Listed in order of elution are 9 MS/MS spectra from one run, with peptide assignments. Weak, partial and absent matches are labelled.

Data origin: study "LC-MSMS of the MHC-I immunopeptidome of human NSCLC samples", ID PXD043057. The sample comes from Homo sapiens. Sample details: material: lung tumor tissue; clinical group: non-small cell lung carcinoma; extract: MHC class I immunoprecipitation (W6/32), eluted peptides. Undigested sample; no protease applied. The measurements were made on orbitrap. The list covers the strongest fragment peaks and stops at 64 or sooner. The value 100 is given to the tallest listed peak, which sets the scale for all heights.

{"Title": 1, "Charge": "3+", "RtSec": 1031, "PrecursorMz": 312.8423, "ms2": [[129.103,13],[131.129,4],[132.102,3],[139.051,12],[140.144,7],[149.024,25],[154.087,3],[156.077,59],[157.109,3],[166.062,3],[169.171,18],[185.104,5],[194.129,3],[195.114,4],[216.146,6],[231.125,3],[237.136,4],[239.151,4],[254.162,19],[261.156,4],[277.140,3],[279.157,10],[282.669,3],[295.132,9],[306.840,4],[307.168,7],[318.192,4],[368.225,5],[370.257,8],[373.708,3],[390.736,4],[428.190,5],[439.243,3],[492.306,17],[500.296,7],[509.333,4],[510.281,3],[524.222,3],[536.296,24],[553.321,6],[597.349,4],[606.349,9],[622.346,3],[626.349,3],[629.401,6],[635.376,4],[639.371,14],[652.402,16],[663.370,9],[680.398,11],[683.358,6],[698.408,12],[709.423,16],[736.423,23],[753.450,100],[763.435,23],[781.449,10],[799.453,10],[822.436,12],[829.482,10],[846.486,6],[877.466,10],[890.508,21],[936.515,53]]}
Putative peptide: PRVRGGGTH [favoured, 75%] or something else [outside chance, 25%]
Fragment ions: {"y1": 156.08, "y5": 428.19, "y7": 683.36, "b2": 254.16, "b4": 509.33, "b7": 680.40, "b8": 781.45, "y8-17": 822.44, "b2-17": 237.14, "b4-17": 492.31, "b6-17": 606.35, "b7-17": 663.37, "b8-18": 763.44, "a7": 652.40, "a8": 753.45, "parent-18^3": 306.84, "parent-17^3": 307.17, "parent": 936.52}

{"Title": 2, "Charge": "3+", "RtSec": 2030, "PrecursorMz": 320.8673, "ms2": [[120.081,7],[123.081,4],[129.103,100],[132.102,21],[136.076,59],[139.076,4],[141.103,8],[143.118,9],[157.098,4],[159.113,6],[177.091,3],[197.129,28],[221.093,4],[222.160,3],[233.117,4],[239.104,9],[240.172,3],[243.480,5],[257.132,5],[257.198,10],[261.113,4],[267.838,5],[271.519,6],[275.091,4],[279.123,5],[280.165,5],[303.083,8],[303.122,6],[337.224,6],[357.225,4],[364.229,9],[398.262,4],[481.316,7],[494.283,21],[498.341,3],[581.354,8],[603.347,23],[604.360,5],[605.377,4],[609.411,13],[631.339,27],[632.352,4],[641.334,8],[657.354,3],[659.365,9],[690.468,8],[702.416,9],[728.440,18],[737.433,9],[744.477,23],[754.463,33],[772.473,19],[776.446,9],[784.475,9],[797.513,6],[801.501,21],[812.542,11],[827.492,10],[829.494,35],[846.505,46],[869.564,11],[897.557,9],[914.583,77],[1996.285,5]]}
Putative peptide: unidentified

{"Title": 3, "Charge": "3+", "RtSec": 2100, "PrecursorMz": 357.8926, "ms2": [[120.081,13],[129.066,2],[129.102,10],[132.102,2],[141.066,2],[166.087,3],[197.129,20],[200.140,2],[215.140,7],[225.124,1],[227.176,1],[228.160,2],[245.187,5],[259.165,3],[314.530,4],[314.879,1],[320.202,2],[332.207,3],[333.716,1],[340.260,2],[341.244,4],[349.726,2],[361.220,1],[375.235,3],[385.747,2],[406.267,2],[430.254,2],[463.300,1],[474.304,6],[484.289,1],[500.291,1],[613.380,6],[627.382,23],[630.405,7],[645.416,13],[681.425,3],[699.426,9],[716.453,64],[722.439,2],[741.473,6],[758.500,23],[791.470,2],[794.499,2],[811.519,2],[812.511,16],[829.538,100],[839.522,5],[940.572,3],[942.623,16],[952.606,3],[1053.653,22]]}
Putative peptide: ELAKRVSRL [secure, 99%]
Fragment ions: {"y1": 132.10, "y3": 375.24, "y4": 474.30, "y5": 630.41, "y6": 758.50, "y7": 829.54, "y8": 942.62, "y8^3": 314.88, "b8": 940.57, "y5-17": 613.38, "y6-17": 741.47, "y7-17": 812.51, "y7-18^2": 406.27, "y8-17^2": 463.30, "b2-18": 225.12, "a2": 215.14, "int AK": 200.14}

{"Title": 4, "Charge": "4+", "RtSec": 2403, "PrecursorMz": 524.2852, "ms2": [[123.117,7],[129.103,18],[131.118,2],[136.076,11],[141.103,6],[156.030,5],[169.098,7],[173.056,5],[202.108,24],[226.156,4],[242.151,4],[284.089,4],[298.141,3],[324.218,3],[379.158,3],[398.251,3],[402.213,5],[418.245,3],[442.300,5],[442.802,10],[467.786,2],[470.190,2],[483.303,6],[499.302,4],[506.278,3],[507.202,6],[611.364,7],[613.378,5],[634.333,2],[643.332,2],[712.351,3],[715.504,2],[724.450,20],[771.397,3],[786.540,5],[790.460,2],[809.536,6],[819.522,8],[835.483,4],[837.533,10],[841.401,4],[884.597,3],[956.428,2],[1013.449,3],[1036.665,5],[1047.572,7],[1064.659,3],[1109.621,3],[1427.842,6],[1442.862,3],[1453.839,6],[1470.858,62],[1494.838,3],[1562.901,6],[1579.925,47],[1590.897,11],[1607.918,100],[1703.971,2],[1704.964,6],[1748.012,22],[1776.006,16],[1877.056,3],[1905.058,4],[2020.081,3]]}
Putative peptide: unassigned

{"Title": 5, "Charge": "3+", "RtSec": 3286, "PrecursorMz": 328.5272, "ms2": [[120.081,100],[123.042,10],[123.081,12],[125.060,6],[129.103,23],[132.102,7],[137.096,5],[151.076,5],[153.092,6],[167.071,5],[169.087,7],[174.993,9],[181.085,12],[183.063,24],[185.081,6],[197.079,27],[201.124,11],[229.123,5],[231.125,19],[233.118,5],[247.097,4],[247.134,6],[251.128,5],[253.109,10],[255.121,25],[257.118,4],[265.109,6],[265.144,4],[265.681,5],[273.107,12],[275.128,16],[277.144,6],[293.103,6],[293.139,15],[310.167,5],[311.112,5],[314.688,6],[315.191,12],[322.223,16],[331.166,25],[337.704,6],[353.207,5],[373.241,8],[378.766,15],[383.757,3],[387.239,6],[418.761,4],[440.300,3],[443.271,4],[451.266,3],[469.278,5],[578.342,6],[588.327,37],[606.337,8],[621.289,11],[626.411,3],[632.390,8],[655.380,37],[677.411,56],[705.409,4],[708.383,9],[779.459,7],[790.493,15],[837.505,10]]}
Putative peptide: KPKDHVFL [favoured, 65%] or something else [outside chance, 35%]
Fragment ions: {"y1": 132.10, "b4": 469.28, "b5": 606.34, "b6": 705.41, "b6^2": 353.21, "b4-18": 451.27, "b5-18": 588.33, "a5": 578.34, "a6": 677.41, "immonium F": 120.08}

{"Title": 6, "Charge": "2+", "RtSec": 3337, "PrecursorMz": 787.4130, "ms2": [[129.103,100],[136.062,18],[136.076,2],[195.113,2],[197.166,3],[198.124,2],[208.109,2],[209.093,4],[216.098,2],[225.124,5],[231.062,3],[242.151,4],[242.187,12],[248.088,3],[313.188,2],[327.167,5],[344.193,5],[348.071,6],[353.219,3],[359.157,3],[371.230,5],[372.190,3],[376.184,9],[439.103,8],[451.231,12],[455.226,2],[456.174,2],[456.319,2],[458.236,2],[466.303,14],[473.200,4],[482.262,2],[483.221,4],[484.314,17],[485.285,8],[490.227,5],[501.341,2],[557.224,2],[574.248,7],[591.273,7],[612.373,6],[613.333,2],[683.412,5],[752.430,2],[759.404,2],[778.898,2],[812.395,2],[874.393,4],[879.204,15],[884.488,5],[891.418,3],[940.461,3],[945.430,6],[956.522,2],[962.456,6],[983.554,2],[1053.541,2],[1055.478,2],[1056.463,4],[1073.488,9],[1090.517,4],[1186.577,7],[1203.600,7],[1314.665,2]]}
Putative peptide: [Acetyl]-SLKLQASNVTNKND [secure, 99%]
Fragment ions: {"y2": 248.09, "y3": 376.18, "y4": 490.23, "y5": 591.27, "y8": 891.42, "y9": 962.46, "y10": 1090.52, "y11": 1203.60, "b3": 371.23, "b4": 484.31, "b5": 612.37, "b6": 683.41, "b8": 884.49, "b9": 983.55, "y2-17": 231.06, "y3-17": 359.16, "y4-17": 473.20, "y5-17": 574.25, "y8-17": 874.39, "y9-17": 945.43, "y10-17": 1073.49, "y11-17": 1186.58, "y12-17": 1314.67, "b2-18": 225.12, "b3-18": 353.22, "b4-18": 466.30, "b7-18": 752.43, "a4": 456.32, "parent-17^2": 778.90, "int LQA": 313.19, "int TNK": 344.19, "int ASNV": 372.19, "int TNKN": 458.24}

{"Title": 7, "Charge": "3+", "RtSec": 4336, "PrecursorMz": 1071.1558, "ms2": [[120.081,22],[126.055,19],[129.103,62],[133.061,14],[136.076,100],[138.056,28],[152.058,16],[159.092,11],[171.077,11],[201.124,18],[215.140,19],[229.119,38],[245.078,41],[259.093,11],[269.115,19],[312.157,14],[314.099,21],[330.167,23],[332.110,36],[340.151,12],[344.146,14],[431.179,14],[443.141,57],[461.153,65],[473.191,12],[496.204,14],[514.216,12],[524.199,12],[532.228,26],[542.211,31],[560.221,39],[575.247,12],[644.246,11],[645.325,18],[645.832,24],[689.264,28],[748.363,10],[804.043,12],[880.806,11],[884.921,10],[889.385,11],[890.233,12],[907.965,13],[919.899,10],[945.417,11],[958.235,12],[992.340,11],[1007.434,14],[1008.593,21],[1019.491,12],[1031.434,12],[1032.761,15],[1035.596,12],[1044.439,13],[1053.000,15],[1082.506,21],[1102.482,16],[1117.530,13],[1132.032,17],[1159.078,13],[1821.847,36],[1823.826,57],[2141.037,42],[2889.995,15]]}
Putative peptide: unassigned

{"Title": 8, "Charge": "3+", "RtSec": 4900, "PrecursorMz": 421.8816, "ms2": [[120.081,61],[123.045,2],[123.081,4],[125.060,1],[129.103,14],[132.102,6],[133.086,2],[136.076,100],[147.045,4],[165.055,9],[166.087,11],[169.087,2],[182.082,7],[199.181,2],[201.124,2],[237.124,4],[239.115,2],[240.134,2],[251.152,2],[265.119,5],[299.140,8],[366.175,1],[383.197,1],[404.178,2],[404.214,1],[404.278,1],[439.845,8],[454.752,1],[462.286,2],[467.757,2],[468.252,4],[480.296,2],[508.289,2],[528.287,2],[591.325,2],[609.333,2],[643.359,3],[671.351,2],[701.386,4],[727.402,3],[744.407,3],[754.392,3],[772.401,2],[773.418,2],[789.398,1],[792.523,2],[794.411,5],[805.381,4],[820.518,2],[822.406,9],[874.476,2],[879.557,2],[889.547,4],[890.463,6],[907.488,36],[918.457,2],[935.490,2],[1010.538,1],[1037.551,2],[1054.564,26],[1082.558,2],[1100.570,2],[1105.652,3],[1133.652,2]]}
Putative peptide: YTMRRGGLFY [probable, 90%]
Fragment ions: {"y1": 182.08, "y9": 1100.57, "b2": 265.12, "b6^2": 383.20, "b7": 822.41, "b8": 935.49, "b8^2": 468.25, "b9": 1082.56, "b7-17": 805.38, "b8-17": 918.46, "a2": 237.12, "a7": 794.41, "a9": 1054.56, "immonium F": 120.08, "immonium Y": 136.08}

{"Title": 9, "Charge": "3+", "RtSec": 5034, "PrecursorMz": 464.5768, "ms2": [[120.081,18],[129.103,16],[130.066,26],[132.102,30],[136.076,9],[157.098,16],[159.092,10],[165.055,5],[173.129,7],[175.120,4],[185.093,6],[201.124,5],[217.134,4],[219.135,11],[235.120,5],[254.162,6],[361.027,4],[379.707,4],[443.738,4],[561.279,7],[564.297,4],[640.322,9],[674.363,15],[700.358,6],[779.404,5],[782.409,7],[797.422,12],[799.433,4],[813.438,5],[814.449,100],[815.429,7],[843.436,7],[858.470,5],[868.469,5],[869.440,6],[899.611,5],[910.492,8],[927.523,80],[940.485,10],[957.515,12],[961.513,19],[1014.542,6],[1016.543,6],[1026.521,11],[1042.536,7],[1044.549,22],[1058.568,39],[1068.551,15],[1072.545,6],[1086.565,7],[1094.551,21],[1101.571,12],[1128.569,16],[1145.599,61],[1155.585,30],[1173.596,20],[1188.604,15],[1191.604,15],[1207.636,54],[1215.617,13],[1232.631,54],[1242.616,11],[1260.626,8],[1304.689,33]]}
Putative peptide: SPFNRRQWTSL [probable, 95%]
Fragment ions: {"y1": 132.10, "y2": 219.14, "y9": 1207.64, "y10": 1304.69, "b2": 185.09, "b6^2": 379.71, "b7^2": 443.74, "b8": 1072.55, "b9": 1173.60, "b10": 1260.63, "y2-18": 201.12, "b7-17": 869.44, "b9-18": 1155.59, "b10-18": 1242.62, "a2": 157.10, "a8": 1044.55, "a9": 1145.60, "a10": 1232.63, "int PFNRRQ": 799.43, "immonium F": 120.08, "immonium W": 159.09}